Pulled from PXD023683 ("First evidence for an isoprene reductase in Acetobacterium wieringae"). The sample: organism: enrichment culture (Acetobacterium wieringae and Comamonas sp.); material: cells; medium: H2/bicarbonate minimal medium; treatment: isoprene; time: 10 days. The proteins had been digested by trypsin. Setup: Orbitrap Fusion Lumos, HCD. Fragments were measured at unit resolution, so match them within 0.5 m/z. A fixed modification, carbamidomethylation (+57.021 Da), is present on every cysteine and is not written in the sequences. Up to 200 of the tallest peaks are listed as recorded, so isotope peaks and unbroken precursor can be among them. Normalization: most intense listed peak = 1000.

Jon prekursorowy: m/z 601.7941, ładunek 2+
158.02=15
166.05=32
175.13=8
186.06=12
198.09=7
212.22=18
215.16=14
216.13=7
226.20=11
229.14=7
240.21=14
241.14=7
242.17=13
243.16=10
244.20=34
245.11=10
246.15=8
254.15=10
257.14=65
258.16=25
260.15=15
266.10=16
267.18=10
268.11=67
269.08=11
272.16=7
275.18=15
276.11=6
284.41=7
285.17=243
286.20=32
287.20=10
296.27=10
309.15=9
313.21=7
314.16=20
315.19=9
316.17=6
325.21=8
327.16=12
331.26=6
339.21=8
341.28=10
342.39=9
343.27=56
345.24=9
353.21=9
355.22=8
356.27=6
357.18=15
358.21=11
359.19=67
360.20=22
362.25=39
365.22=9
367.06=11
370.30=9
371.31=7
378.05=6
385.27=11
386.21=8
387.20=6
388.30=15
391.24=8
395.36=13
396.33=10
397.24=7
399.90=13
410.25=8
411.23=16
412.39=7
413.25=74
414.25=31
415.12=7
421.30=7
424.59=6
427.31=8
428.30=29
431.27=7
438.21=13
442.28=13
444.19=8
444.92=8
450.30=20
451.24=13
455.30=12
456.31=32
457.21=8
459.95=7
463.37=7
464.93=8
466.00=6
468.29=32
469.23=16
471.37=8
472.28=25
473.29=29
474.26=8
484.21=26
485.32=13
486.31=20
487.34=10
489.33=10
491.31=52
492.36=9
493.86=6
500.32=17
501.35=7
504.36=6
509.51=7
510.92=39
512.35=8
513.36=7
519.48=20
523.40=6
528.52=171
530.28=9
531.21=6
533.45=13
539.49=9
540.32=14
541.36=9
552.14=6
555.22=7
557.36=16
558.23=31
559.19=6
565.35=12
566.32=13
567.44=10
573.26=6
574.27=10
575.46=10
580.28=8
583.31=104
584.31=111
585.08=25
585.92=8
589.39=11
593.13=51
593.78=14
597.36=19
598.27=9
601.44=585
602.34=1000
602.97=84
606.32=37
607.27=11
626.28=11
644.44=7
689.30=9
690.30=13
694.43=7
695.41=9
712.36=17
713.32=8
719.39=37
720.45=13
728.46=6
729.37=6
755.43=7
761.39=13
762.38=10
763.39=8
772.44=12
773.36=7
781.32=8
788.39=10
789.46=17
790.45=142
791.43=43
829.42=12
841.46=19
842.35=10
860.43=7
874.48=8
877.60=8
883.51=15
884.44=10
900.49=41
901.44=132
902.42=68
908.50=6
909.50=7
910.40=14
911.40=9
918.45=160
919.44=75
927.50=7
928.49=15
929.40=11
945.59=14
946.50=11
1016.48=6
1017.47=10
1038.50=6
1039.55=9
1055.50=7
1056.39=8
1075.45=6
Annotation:
257.14: a2
268.11: b2-NH3
275.18: y2
285.17: b2
362.25: y3
385.27: a3
413.25: b3
456.31: a4
473.29: y4-H2O
474.26: y4-H2O isotope
484.21: b4
491.31: y4
492.36: y4 isotope
528.52: y9^2+
593.13: parent-H2O^2+
597.36: b5
598.27: b5 isotope
606.32: y5
607.27: y5 isotope
712.36: b6
713.32: b6 isotope
719.39: y6
720.45: y6 isotope
772.44: y7-H2O
773.36: y7-H2O isotope
790.45: y7
791.43: y7 isotope
841.46: b7
842.35: b7 isotope
901.44: y8-NH3
902.42: y8-NH3 isotope
910.40: b8-H2O
911.40: b8-H2O isotope
918.45: y8
919.44: y8 isotope
928.49: b8
929.40: b8 isotope
Peptide call: FHQALDESQK
Conf.: high, 99%
Modified residues: none | Formula: C52H79N15O18 | Precursor mass error: +0.7 ppm | Bonds covered: 8 of 9 | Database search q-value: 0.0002 | Neutral mass: 1201.574 Da | Residues whose order the peaks leave open: Q9-K10